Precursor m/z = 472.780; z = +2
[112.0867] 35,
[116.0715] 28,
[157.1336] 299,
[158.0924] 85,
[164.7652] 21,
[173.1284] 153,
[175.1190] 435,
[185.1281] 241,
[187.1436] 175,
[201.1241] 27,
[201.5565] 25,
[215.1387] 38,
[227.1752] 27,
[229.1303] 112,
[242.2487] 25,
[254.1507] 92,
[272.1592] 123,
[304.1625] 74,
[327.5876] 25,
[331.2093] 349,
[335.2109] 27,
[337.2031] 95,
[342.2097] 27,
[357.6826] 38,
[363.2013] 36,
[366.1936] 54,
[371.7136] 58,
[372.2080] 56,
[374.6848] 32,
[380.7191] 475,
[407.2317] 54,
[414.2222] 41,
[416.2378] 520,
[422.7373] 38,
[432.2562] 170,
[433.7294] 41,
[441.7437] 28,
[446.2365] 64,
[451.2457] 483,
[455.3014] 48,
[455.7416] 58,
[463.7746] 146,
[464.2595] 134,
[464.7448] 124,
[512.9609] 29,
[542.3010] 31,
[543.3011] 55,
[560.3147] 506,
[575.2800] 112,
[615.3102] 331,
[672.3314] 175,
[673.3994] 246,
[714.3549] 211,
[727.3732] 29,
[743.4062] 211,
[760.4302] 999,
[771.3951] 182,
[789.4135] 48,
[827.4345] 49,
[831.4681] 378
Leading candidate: LASIQKER (99%)
Monoisotopic mass: 943.5451 Da
Explained intensity: 62%
Cleavages seen: 7 of 7
Source protein: Rad50/SbcC-type AAA domain-containing protein (Amuc_0328, B2UMW2)
Annotated peaks: imm R-NH3 at 112.0867; a2 at 157.1336; y1-NH3 at 158.0924; internal SI-CO at 173.1284; y1 at 175.1190; b2 at 185.1281; internal SI at 201.1241; b3-H2O at 254.1507; b3 at 272.1592; y2 at 304.1625; y5++ at 337.2031; y6-H2O++ at 371.7136; y6-NH3++ at 372.2080; y6++ at 380.7191; y7-H2O++ at 407.2317; y7++ at 416.2378; y3 at 432.2562; precursor-H2O++ at 463.7746; y4-H2O at 542.3010; y4 at 560.3147; y5 at 673.3994; y6-NH3 at 743.4062; y6 at 760.4302; y7 at 831.4681
Apparently also in the isolation window: TLREDGVR (2+, m/z 473.26): b2 at 215.1387; y3 at 331.2093; y4 at 446.2365; y5 at 575.2800; b5 at 615.3102; b6 at 672.3314; b7 at 771.3951

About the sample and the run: The sample material stems from Akkermansia muciniphila ATCC BAA-835. Recorded for this sample: strain: MucT (ATCC BAA-835); material: cells; medium: basal medium; treatment: vehicle control; time: 21 h. The sample was digested using trypsin. MS instrument: Orbitrap Exploris 480 | fragmentation: HCD.